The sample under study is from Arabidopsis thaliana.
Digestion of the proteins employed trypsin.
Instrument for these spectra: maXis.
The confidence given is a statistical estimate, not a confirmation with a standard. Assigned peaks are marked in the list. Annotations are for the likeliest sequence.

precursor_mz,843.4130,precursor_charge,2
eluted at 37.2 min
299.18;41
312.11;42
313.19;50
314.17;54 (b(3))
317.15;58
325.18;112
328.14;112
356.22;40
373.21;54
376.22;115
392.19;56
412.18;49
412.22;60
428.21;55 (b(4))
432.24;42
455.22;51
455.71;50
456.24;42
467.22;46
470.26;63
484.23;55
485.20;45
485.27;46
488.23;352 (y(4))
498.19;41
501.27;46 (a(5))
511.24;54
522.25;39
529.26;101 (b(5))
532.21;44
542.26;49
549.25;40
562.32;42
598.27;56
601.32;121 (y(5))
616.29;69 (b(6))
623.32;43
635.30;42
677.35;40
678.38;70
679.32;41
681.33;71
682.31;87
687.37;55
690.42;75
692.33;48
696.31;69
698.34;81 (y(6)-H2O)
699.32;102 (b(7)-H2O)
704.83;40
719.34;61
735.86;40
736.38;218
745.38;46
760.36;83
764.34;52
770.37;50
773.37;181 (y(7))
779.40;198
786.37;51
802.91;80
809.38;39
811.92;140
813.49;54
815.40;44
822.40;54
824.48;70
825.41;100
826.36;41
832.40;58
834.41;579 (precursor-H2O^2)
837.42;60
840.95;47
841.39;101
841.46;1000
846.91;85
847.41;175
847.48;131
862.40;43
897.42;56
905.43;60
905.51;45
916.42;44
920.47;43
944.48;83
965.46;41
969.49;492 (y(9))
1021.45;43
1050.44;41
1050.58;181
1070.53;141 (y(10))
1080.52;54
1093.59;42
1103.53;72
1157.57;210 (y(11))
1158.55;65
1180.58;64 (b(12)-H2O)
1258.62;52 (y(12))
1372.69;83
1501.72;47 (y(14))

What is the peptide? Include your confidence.
1. ALENTSTPVGDLPEDK - firm

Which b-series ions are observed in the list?
b3, b4, b5 and b6.

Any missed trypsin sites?
None present.